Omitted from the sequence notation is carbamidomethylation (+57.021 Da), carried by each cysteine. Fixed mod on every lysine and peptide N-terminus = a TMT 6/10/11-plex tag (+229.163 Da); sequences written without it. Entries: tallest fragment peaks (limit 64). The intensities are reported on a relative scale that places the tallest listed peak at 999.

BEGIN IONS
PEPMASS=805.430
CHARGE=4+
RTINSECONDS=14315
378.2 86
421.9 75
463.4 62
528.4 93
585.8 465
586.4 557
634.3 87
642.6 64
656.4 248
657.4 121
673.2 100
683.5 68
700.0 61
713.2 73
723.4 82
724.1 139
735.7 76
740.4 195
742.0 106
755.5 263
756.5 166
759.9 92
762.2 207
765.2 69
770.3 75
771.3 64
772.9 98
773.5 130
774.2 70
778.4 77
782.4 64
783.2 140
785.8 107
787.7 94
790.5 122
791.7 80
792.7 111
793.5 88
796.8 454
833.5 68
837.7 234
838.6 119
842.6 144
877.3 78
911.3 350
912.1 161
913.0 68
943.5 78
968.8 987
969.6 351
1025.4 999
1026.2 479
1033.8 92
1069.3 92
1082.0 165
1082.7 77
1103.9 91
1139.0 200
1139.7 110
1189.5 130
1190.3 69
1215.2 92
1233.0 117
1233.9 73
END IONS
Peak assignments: 673.2 = y11^2, 723.4 = y12^2 +T, 772.9 = y13^2 +V, 837.7 = y14^2 +E, 911.3 = y15^2 +F, 968.8 = y16^2 +D, 1025.4 = y17^2 +L, 1082.0 = y18^2 +L, 1139.0 = y19^2 +N, 1233.0 = y21^2 +ST, 528.4 = b3 +NLA, 656.4 = b4 +Q, 755.5 = b5 +V, 842.6 = b6 +S, 943.5 = b7 +T, 585.8 = b9^2 +NL, 1189.5 = y20^2 or b20-18^2, 657.4 = b4 iso1, 756.5 = b5 iso1
Putative IDs:
1) NLAQVSTNLLDFEVTALHTVYEEARR: 99%
Modified residues: only the fixed ones
Formula: C139[13C]4H229N38[15N]O45
Calculated mass: 3217.6934 Da
Share of listed intensity explained: 47%
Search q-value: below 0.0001
Organism: Rattus norvegicus

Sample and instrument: The sample derives from Rattus norvegicus. Sample conditions: strain: Han Wistar (RjHan:WI); time: 12 weeks on diet; diet: CDAA and CSAA animals mixed in one TMT plex. Peptides were generated by digestion with trypsin. How were the spectra acquired? On Orbitrap Fusion Lumos, using CID. Expect fragment mass errors of up to 0.5 m/z.